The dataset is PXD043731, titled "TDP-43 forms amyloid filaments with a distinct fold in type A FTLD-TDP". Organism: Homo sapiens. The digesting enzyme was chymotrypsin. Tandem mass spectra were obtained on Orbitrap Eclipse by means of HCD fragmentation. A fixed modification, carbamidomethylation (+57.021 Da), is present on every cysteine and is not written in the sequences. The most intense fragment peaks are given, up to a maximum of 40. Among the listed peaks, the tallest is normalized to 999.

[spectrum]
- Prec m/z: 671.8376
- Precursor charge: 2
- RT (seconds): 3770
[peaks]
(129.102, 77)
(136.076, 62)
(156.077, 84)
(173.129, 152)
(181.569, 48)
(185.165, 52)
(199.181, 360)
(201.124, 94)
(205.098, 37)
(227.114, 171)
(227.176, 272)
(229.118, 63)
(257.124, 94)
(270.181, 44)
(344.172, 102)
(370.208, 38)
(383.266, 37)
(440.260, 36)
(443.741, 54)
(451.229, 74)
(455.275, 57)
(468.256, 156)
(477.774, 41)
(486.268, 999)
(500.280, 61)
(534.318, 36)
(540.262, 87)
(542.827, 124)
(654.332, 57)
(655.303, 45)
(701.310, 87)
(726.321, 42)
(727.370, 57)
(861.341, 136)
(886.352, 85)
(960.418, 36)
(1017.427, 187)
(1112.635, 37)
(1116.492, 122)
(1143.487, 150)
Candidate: LIVGVCSDELTH
Certainty: very strong
Modified residues: only the fixed ones; Precursor error: +0.6 ppm; Explained intensity: 33%; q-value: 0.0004; Protein: Choline-phosphate cytidylyltransferase A (PCYT1A, P49585); Organism: Homo sapiens; Peptide ends: one end was not made by the enzyme; Order not fixed by the main ion series: S7-E9
Annotated peaks: {"156.077": "y(1)", "257.124": "y(2)", "370.208": "y(3)", "701.310": "y(6)", "861.341": "y(7)", "960.418": "y(8)", "1017.427": "y(9)", "1116.492": "y(10)", "227.176": "b(2)", "383.266": "b(4)", "199.181": "a(2)", "270.181": "int. IVG"}